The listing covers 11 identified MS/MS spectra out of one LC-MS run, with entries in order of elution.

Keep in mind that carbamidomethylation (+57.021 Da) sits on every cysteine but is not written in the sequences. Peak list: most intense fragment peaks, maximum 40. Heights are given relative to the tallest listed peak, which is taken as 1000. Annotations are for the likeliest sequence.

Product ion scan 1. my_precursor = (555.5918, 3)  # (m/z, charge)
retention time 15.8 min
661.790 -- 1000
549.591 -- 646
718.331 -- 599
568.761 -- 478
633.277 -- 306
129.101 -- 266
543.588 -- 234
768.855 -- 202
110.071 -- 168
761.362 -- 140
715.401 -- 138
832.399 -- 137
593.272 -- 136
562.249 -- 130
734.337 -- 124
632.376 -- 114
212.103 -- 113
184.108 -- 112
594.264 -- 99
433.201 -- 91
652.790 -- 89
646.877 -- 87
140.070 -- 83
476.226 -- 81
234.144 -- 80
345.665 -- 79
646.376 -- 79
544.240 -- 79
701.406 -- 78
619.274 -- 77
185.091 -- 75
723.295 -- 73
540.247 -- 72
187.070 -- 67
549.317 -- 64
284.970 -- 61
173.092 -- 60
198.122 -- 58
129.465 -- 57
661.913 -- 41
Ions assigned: 594.264 is y5, 540.247 is y9++, 568.761 is y10++, 633.277 is y11++, 661.790 is y12++, 718.331 is y13++, 768.855 is y14++, 652.790 is y12-H2O++, 212.103 is b2-H2O, 549.591 is p-H2O+++, 187.070 is internal-GE
Likeliest peptide: QTLGEGERAECGTTR
Chance of being right: 99%
Competing matches: none
Modified residues: only the fixed ones
Elemental formula: C64H109N23O27S

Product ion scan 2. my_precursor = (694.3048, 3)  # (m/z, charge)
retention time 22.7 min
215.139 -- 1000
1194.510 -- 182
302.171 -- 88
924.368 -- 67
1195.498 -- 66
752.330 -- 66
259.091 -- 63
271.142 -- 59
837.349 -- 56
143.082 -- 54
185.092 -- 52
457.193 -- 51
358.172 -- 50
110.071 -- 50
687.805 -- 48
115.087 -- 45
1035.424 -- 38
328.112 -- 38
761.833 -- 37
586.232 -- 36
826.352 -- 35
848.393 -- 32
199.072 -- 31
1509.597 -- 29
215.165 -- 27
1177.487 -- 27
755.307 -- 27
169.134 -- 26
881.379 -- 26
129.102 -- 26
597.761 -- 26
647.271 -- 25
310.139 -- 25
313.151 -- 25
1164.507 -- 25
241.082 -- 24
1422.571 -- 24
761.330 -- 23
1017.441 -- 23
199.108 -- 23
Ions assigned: 215.139 is y2, 302.171 is y3, 143.082 is b2, 271.142 is b3, 358.172 is b4, 848.393 is b8, 1194.510 is b12, 597.761 is b12++, 761.330 is b15++, 1177.487 is b12-NH3, 687.805 is b14-H2O++, 752.330 is b15-H2O++, 881.379 is b17-H2O++, 115.087 is a2, 185.092 is internal-SP, 199.108 is internal-PT, 241.082 is internal-EE-H2O, 259.091 is internal-EE, 313.151 is internal-QSP, 457.193 is internal-PTEE, 586.232 is internal-PTEEE, 110.071 is imm H, 761.833 is b15++ 13C
Likeliest peptide: AAQSPQQHSSGDPTEEESPV
Chance of being right: 90%
Competing matches: none
Modified residues: none
Elemental formula: C84H129N25O37
From protein: Monocarboxylate transporter 1 (Slc16a1, P53986)

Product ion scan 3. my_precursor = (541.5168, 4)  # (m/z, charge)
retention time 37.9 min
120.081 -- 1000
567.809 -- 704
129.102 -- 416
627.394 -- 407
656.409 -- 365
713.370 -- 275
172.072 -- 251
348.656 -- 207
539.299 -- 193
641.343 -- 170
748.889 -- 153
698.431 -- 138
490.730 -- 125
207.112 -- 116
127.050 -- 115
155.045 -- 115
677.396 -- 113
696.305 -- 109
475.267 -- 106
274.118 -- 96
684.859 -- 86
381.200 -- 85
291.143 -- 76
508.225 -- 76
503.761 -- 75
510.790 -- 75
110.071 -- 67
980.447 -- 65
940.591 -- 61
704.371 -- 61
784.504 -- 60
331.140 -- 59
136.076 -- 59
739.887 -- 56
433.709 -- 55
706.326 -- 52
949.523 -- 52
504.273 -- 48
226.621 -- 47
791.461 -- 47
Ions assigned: 627.394 is y6, 698.431 is y7, 949.523 is y10, 475.267 is y10++, 510.790 is y11++, 539.299 is y12++, 567.809 is y13++, 641.343 is y14++, 684.859 is y15++, 713.370 is y16++, 748.889 is y17++, 172.072 is b2, 129.102 is y1-H2O, 704.371 is y16-H2O++, 739.887 is y17-H2O++, 155.045 is b2-NH3, 291.143 is a3, 110.071 is imm H, 120.081 is imm F
Likeliest peptide: GNFGGSFAGSFGGAGGHAPGVARK
Chance of being right: 90%
Competing matches: none
Modified residues: none
Elemental formula: C95H139N31O28

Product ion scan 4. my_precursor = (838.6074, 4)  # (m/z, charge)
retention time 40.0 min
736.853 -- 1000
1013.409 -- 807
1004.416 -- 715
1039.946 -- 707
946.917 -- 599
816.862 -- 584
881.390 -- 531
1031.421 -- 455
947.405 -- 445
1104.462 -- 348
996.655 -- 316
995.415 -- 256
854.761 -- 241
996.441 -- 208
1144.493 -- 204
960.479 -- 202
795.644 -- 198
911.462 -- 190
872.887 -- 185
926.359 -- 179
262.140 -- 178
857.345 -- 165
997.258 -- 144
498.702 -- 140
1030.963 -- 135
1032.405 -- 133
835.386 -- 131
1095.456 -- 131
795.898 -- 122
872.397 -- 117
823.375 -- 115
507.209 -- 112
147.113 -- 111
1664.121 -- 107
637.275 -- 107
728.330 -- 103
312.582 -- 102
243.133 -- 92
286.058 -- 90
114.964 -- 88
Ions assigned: 147.113 is y1, 262.140 is y2, 736.853 is y13++, 816.862 is y14++, 881.390 is y15++, 946.917 is y16++, 1004.416 is y17++, 1039.946 is y18++, 1104.462 is y19++, 857.345 is b8, 1031.421 is b10, 1144.493 is b11, 728.330 is y13-NH3++, 872.397 is y15-H2O++, 872.887 is y15-NH3++, 995.415 is y17-H2O++, 1095.456 is y19-H2O++, 926.359 is b9-H2O, 1013.409 is b10-H2O, 243.133 is internal-LE
Likeliest peptide: VPTEEEDGSSLEADMECPNQRPTESSDVDK
Chance of being right: 90%
Competing matches: none
Modified residues: only the fixed ones
Elemental formula: C133H211N37O60S2
From protein: Heat shock protein 105 kDa (Hsph1, Q61699)

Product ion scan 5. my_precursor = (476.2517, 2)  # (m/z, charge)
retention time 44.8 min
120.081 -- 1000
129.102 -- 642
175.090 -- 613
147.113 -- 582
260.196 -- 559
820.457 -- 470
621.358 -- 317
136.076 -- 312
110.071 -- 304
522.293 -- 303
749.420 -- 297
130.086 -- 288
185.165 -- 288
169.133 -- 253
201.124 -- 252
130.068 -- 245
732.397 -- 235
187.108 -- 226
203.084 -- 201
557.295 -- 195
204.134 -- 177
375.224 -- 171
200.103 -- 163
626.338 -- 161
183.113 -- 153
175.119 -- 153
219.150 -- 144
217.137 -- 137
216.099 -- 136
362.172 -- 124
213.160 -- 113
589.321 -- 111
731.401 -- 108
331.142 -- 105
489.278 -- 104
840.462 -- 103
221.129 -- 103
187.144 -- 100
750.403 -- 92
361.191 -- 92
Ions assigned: 147.113 is y1, 260.196 is y2, 375.224 is y3, 522.293 is y4, 621.358 is y5, 749.420 is y6, 820.457 is y7, 203.084 is b2, 331.142 is b3, 129.102 is y1-H2O, 130.086 is y1-NH3, 731.401 is y6-H2O, 732.397 is y6-NH3, 175.090 is a2, 200.103 is internal-AQ, 362.172 is internal-VFD, 120.081 is imm F
Likeliest peptide: MAQVFDLK
Chance of being right: 99%
Competing matches: none
Modified residues: none
Elemental formula: C43H70N10O12S

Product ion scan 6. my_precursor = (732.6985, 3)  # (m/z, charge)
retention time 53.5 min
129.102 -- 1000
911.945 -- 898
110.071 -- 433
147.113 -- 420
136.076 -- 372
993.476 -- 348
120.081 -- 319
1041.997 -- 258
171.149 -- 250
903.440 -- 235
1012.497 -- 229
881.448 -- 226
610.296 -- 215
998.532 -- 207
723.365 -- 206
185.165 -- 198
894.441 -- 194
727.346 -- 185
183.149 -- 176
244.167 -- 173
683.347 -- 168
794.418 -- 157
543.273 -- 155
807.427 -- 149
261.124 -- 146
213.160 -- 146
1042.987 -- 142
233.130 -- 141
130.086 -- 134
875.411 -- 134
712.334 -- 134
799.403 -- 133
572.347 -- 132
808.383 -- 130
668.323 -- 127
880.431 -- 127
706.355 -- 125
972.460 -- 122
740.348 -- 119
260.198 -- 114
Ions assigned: 610.296 is y5, 723.365 is y6, 794.418 is y7, 881.448 is y8, 1012.497 is y9, 911.945 is y17++, 993.476 is y18++, 1041.997 is y19++, 543.273 is b10++, 706.355 is y6-NH3, 903.440 is y17-NH3++, 183.149 is a2, 136.076 is imm Y
Likeliest peptide: IPYPGRTNADVMSALSQGYR
Chance of being right: 90%
Competing matches: none
Modified residues: none
Elemental formula: C95H150N28O30S
From protein: Tyrosine-protein kinase Lyn (Lyn, P25911)

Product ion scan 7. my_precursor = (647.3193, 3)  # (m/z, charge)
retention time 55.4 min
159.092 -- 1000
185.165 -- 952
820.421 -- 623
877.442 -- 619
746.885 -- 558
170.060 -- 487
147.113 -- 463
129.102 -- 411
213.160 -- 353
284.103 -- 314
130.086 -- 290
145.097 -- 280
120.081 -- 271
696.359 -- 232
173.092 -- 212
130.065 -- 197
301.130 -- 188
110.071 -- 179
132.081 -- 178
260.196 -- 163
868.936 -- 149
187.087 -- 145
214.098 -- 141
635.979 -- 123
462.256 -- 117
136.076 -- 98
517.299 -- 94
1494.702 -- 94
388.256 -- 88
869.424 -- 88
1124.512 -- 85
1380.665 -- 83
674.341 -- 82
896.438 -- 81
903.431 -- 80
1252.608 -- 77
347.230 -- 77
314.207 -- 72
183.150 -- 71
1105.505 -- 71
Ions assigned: 147.113 is y1, 260.196 is y2, 388.256 is y3, 517.299 is y4, 696.359 is y11++, 746.885 is y12++, 820.421 is y13++, 877.442 is y14++, 301.130 is b2, 129.102 is y1-H2O, 130.086 is y1-NH3, 868.936 is y14-NH3++, 284.103 is b2-NH3, 120.081 is imm F, 136.076 is imm Y, 159.092 is imm W
Likeliest peptide: WNFTTPRDEYIEQLK
Chance of being right: 90%
Competing matches: none
Modified residues: none
Elemental formula: C89H130N22O27

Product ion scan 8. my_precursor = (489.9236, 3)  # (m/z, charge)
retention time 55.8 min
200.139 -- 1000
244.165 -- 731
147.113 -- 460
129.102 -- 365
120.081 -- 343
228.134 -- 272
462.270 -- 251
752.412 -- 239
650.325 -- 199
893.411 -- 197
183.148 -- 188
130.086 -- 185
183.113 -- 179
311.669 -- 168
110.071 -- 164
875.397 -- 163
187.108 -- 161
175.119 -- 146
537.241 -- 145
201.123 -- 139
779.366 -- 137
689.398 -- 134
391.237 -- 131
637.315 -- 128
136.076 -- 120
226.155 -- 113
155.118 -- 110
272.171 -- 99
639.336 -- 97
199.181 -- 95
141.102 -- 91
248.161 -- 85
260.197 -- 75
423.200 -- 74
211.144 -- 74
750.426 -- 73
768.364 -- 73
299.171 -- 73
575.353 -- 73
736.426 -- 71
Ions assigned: 147.113 is y1, 244.165 is y2, 391.237 is y3, 462.270 is y4, 575.353 is y5, 689.398 is y6, 423.200 is b4, 537.241 is b5, 650.325 is b6, 779.366 is b7, 893.411 is b8, 129.102 is y1-H2O, 130.086 is y1-NH3, 226.155 is y2-H2O, 875.397 is b8-H2O, 200.139 is internal-NL-CO, 228.134 is internal-NL, 299.171 is internal-NIA, 110.071 is imm H, 120.081 is imm F
Likeliest peptide: DGIHNLENIAFPK
Chance of being right: 99%
Competing matches: none
Modified residues: none
Elemental formula: C66H102N18O20
From protein: Proteasome subunit beta type-2 (Psmb2, Q9R1P3)

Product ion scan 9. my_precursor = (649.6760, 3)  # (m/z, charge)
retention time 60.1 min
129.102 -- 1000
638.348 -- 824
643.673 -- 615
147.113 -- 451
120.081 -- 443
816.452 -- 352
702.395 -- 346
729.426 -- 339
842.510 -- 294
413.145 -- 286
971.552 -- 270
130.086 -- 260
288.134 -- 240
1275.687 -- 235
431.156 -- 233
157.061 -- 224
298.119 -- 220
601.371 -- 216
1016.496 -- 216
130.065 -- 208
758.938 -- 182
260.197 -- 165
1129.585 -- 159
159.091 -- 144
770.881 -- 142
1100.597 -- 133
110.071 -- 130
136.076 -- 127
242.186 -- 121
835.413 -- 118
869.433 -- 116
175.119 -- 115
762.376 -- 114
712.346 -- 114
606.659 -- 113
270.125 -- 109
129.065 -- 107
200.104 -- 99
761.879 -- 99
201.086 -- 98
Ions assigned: 147.113 is y1, 260.197 is y2, 1275.687 is y11, 638.348 is y11++, 702.395 is y12++, 758.938 is y13++, 816.452 is y14++, 606.659 is y15+++, 431.156 is b3, 770.881 is b13++, 129.102 is y1-H2O, 130.086 is y1-NH3, 242.186 is y2-H2O, 298.119 is b2-H2O, 413.145 is b3-H2O, 712.346 is b12-H2O++, 761.879 is b13-H2O++, 762.376 is b13-NH3++, 835.413 is b14-H2O++, 288.134 is a2, 643.673 is p-H2O+++, 200.104 is internal-AQ, 120.081 is imm F, 159.091 is imm W
Likeliest peptide: EWDLKPMADRAQVFLK
Chance of being right: 90%
Competing matches: none
Modified residues: none
Elemental formula: C89H139N23O24S
From protein: Delta-1-pyrroline-5-carboxylate dehydrogenase, mitochondrial (Aldh4a1, Q8CHT0)

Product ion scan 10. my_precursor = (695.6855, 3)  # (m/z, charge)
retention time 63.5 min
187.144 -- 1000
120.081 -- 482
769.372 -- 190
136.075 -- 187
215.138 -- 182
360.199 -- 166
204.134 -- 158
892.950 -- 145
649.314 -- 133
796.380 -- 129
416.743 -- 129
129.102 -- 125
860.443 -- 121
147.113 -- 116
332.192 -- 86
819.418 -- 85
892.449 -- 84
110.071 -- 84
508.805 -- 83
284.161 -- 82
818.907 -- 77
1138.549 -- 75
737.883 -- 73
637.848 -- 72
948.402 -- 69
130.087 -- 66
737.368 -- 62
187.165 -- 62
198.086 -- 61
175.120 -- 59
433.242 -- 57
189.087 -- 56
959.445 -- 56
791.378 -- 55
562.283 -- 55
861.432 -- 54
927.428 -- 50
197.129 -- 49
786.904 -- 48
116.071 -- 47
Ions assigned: 147.113 is y1, 204.134 is y2, 959.445 is y8, 769.372 is y13++, 818.907 is y14++, 892.449 is y15++, 189.087 is b2, 129.102 is y1-H2O, 130.087 is y1-NH3, 860.443 is y15-CH4SO++, 284.161 is b3-H2O, 120.081 is imm F, 136.075 is imm Y, 892.950 is y15++ 13C
Likeliest peptide: STLFVPRLPDSYATWM(ox)GK
Chance of being right: 90%
Competing matches: none
Modified residues: oxidation on M16
Elemental formula: C96H145N23O27S
From protein: Xaa-Pro dipeptidase (Pepd, Q11136)

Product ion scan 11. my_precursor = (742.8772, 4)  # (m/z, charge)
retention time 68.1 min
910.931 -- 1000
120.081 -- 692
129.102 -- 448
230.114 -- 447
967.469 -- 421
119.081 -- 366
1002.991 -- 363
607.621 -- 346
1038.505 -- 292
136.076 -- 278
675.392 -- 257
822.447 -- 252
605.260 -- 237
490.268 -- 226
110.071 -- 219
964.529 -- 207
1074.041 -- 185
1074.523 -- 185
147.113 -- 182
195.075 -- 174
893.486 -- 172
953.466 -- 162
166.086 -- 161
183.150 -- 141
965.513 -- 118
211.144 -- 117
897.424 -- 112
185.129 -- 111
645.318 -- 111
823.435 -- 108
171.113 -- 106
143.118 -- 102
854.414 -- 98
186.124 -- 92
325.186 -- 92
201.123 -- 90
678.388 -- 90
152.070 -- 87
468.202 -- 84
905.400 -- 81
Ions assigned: 166.086 is y1, 490.268 is y4, 675.392 is y6, 822.447 is y7, 893.486 is y8, 964.529 is y9, 468.202 is b4, 605.260 is b5, 910.931 is b16++, 607.621 is b16+++, 967.469 is b17++, 645.318 is b17+++, 1002.991 is b18++, 1038.505 is b19++, 1074.041 is b20++, 183.150 is internal-PI-CO, 185.129 is internal-LA, 186.124 is internal-GK, 201.123 is internal-LS, 211.144 is internal-PI, 325.186 is internal-PIN, 110.071 is imm H, 120.081 is imm F
Likeliest peptide: VCHAHPTLSEAFREANLAAAFGKPINF
Chance of being right: 90%
Competing matches: none
Modified residues: only the fixed ones
Elemental formula: C134H202N38O37S
From protein: Dihydrolipoyl dehydrogenase, mitochondrial (Dld, O08749)

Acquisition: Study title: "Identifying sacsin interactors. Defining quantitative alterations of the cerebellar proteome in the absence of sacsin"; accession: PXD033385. Species in the dataset: Homo sapiens and Mus musculus. Conditions of this sample: strain: C57BL/6; material: cerebellum; genotype: wild type; extract: whole tissue lysate (8 M urea); method: Orbitrap Exploris 480. The proteins had been digested by trypsin. Fragmented by HCD.